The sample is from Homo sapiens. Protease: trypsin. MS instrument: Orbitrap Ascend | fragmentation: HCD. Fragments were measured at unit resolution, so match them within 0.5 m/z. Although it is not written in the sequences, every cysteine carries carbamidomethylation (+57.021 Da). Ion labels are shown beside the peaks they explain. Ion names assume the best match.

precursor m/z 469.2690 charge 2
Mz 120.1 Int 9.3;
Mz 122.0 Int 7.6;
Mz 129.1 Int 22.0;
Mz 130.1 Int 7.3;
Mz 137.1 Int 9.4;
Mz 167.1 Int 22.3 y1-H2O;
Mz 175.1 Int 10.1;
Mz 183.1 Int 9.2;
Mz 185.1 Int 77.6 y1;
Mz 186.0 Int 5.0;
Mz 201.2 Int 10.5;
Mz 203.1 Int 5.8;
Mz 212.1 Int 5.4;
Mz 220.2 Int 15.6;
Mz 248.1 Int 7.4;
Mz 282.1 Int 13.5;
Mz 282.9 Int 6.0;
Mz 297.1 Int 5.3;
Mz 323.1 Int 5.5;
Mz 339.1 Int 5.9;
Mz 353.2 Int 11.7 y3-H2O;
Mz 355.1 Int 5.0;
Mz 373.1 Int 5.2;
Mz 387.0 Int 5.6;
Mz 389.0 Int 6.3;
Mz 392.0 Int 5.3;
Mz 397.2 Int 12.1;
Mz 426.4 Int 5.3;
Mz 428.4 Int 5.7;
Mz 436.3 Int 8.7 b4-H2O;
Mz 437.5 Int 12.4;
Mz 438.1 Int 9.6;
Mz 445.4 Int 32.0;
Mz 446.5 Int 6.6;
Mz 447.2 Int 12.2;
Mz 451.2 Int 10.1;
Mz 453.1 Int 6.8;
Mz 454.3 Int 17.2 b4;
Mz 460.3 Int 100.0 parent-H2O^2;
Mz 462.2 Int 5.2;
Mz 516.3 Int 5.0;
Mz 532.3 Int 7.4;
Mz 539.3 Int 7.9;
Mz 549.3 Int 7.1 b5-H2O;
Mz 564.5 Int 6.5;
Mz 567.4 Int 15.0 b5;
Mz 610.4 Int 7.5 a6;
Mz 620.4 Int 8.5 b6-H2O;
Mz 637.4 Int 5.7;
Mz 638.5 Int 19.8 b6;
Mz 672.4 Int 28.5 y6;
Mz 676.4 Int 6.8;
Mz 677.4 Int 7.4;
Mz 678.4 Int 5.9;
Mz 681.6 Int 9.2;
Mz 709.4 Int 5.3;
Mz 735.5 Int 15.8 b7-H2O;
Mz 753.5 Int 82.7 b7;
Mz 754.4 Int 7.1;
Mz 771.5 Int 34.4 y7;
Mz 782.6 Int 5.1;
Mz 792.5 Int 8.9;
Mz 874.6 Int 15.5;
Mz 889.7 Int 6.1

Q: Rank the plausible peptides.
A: R[+10.0083]VTSIADR[+10.0083]
Match probability: 0.99

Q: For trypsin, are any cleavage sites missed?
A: No missed cleavages.

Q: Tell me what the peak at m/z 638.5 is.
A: m/z: 638.5 | Ion: b6 | Description: the first 6 residues (RVTSIA), charge 1+

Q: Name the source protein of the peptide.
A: Ribose-phosphate pyrophosphokinase 1 (PRPS1, P60891), residues 177 to 184; number of other genes with the same peptide: 1.